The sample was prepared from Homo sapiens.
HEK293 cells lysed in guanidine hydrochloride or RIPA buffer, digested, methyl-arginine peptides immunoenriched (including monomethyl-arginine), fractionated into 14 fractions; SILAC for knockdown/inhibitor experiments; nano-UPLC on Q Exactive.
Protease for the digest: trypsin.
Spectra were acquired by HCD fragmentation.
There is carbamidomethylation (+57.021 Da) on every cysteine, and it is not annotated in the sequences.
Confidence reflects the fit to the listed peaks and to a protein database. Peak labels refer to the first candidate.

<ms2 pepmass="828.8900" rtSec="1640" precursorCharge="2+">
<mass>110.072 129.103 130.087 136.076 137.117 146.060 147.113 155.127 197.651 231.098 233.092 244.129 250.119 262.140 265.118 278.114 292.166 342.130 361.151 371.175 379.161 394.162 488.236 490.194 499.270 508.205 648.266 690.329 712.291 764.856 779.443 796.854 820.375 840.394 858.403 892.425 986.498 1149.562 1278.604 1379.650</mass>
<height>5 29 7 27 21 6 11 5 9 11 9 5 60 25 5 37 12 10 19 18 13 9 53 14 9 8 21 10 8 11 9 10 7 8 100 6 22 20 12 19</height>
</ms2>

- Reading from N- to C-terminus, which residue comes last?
  K = lysine.

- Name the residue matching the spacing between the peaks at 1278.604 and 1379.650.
  The match is threonine (T): gap 101.046, residue mass 101.048.

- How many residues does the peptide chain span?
  It has 13 residues.

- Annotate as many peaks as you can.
    129.10 y1-H2O
  130.09 y1-NH3
  136.08 immonium Y
  147.11 y1
  231.10 int(TE)
  244.13 y2-H2O
  250.12 a2
  262.14 y2
  265.12 int(YT)
  278.11 b2
  292.17 int(YK)
  342.13 int(PED)
  361.15 b3-H2O
  371.18 int(PLC)
  379.16 b3
  394.16 int(YTE)
  488.24 y4
  490.19 b4-H2O
  499.27 int(KPLC)
  508.21 b4
  648.27 y5
  690.33 y11 2+
  820.38 p-NH3 2+
  840.39 y7-H2O
  858.40 y7
  986.50 y8
  1149.56 y9
  1278.60 y10
  1379.65 y11

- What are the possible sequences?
  NYTEYKPLCPEDK (0.90)

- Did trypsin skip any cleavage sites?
  No missed cleavages.

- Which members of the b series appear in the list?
  b2, b3 and b4.